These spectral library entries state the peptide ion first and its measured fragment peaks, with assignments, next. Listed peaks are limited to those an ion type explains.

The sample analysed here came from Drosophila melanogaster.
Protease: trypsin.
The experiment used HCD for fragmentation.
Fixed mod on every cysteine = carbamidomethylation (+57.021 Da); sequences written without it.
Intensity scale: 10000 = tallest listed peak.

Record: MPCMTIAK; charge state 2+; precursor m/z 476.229
    104.054: 10000 "imm M"
    129.103: 3105 "y1-H2O"
    130.087: 2100 "y1-NH3"
    133.044: 671 "imm C(cam)"
    147.113: 3472 "y1"
    200.141: 627 "y2-H2O"
    201.107: 935 "a2"
    201.124: 258 "y2-NH3"
    218.151: 2681 "y2"
    229.102: 423 "b2"
    230.097: 1225 "internal PC-CO"
    258.092: 2507 "internal PC"
    264.085: 254 "internal CM-CO"
    292.080: 601 "internal CM"
    328.171: 305 "internal MTI-H2O"
    331.235: 932 "y3"
    346.180: 249 "internal MTI"
    361.139: 211 "a3"
    375.117: 865 "internal CMT-H2O"
    389.133: 2263 "b3"
    393.127: 1093 "internal CMT"
    410.708: 6226 "y7²⁺"
    417.217: 252 "internal MTIA"
    432.284: 1829 "y4"
    490.181: 2275 "internal PCMT"
    506.212: 259 "internal CMTI"
    520.174: 221 "b4"
    545.314: 241 "y5-H2O"
    563.325: 3044 "y5"
    603.211: 446 "b5-H2O"
    603.266: 1130 "internal PCMTI"
    621.221: 459 "b5"
    674.303: 856 "internal PCMTIA"
    723.356: 7139 "y6"
    734.305: 224 "b6"
    802.398: 229 "y7-H2O"
    820.409: 8892 "y7"
Confidence in the match: very strong

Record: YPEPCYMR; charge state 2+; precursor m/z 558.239
    102.056: 620 "imm E"
    104.054: 503 "imm M"
    136.076: 3743 "imm Y"
    175.120: 1794 "y1"
    233.129: 1191 "a2"
    261.124: 1402 "b2"
    306.161: 469 "y2"
    363.658: 979 "y5²⁺"
    390.168: 567 "b3"
    469.226: 676 "y3"
    629.256: 885 "y4"
    726.309: 10000 "y5"
    855.350: 2515 "y6"
    952.407: 2012 "y7"
Confidence in the match: very strong

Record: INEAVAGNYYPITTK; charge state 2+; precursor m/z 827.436
    129.103: 4197 "y1-H2O"
    136.076: 693 "imm Y"
    147.114: 787 "y1"
    200.140: 634 "a2"
    201.088: 504 "internal EA"
    211.109: 906 "b2-NH3"
    226.083: 618 "internal NE-H2O"
    228.135: 3740 "b2"
    244.094: 2512 "internal NE"
    248.161: 920 "y2"
    297.121: 630 "internal NEA-H2O"
    300.157: 710 "internal EAV"
    315.131: 4246 "internal NEA"
    349.210: 2061 "y3"
    357.178: 3108 "b3"
    411.189: 1917 "b4-NH3"
    413.241: 429 "internal PITT"
    414.200: 2188 "internal NEAV"
    428.217: 2356 "b4"
    527.287: 529 "b5"
    541.338: 604 "y5-H2O"
    559.348: 10000 "y5"
    722.417: 1969 "y6"
    885.484: 4717 "y7"
    999.517: 832 "y8"
    1056.543: 4678 "y9"
    1127.578: 6177 "y10"
    1226.652: 2424 "y11"
    1297.677: 1149 "y12"
    1426.736: 703 "y13"
Confidence in the match: very strong

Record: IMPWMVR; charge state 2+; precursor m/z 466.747
    104.054: 591 "imm M"
    159.092: 167 "imm W"
    175.120: 1154 "y1"
    217.138: 4829 "a2"
    231.116: 145 "internal MV"
    245.132: 703 "b2"
    256.145: 1047 "internal PW-CO"
    257.162: 153 "y2-NH3"
    274.188: 326 "y2"
    284.140: 1215 "internal PW"
    344.685: 2169 "y5²⁺"
    388.202: 228 "y3-NH3"
    405.229: 2759 "y3"
    415.181: 488 "internal MPW"
    514.248: 188 "internal PWMV"
    591.310: 4519 "y4"
    671.337: 522 "y5-NH3"
    688.363: 10000 "y5"
    819.403: 387 "y6"
Confidence in the match: very strong

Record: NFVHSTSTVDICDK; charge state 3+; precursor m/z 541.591
    110.072: 3345 "imm H"
    120.082: 10000 "imm F"
    129.103: 6636 "y1-H2O"
    130.087: 1653 "y1-NH3"
    147.113: 2169 "y1"
    234.125: 3518 "a2"
    262.119: 865 "b2"
    262.141: 1174 "y2"
    422.171: 4966 "y3"
    535.256: 4036 "y4"
    650.284: 9199 "y5"
    668.320: 873 "b6-H2O"
    749.351: 3096 "y6"
    755.350: 1282 "b7-H2O"
    856.401: 1379 "b8-H2O"
    1125.511: 992 "y10"
Confidence in the match: very strong